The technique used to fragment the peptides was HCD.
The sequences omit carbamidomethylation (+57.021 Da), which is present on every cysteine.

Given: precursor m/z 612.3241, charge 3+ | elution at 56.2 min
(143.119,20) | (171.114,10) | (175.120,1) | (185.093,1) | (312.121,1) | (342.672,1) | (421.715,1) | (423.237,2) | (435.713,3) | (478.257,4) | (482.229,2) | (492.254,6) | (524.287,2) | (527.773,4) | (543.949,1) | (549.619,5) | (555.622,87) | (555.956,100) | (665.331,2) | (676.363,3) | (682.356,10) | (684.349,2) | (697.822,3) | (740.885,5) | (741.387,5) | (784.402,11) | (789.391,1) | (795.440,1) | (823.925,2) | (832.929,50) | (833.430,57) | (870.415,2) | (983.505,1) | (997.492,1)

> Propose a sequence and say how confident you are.
AVPSEVRDWLASTFTR
Match confidence: 0.99
Not ruled out: none

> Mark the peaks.
175.120 y(1); 423.237 y(3); 524.287 y(4); 682.356 y(6); 795.440 y(7); 676.363 y(11)²⁺; 740.885 y(12)²⁺; 784.402 y(13)²⁺; 832.929 y(14)²⁺; 555.622 y(14)³⁺; 171.114 b(2); 665.331 y(6)-NH3; 823.925 y(14)-H2O²⁺; 143.119 a(2); 555.956 y(14)³⁺+i; 741.387 y(12)²⁺+i; 833.430 y(14)²⁺+i